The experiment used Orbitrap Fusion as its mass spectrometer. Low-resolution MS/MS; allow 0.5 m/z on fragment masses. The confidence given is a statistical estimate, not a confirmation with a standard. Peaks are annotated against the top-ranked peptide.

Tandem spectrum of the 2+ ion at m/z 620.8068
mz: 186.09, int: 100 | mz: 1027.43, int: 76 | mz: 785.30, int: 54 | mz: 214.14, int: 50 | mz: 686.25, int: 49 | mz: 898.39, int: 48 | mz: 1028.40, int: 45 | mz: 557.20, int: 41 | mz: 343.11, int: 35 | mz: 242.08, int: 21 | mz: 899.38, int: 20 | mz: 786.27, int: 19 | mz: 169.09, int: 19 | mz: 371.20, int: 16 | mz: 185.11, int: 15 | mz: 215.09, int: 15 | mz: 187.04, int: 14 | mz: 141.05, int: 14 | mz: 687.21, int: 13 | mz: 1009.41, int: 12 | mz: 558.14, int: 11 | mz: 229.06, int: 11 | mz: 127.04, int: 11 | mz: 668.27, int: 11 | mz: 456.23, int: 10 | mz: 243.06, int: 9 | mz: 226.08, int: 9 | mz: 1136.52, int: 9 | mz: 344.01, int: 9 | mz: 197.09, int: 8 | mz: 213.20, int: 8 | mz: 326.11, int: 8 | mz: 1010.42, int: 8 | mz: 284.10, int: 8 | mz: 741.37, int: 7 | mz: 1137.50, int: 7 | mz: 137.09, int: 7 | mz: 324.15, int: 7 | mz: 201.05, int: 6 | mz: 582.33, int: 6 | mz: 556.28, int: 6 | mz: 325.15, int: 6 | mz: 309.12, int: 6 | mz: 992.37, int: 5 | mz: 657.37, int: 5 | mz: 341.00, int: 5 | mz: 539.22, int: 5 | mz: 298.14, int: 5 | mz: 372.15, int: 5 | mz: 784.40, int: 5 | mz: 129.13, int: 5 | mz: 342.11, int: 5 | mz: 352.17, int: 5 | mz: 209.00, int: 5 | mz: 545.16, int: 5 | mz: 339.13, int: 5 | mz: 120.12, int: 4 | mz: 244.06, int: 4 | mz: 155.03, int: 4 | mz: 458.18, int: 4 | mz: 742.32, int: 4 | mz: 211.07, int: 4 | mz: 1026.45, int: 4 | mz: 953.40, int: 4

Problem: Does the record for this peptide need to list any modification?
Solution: Yes, specifically a heavy SILAC label on R11.

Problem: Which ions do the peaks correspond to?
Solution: 185.11: y1; 186.09: a2; 197.09: b2-17; 214.14: b2; 242.08: y2; 326.11: b3-17; 343.11: b3; 371.20: y3; 372.15: y3 iso1; 456.23: b4; 539.22: y5-18; 557.20: y5; 558.14: y5 iso1; 668.27: y6-18; 686.25: y6; 687.21: y6 iso1; 741.37: b7; 742.32: b7 iso1; 785.30: y7; 786.27: y7 iso1; 898.39: y8; 899.38: y8 iso1; 1009.41: y9-18; 1027.43: y9; 1028.40: y9 iso1

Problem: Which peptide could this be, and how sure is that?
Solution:
* NVELVEGEEGR(+10.01) (99%)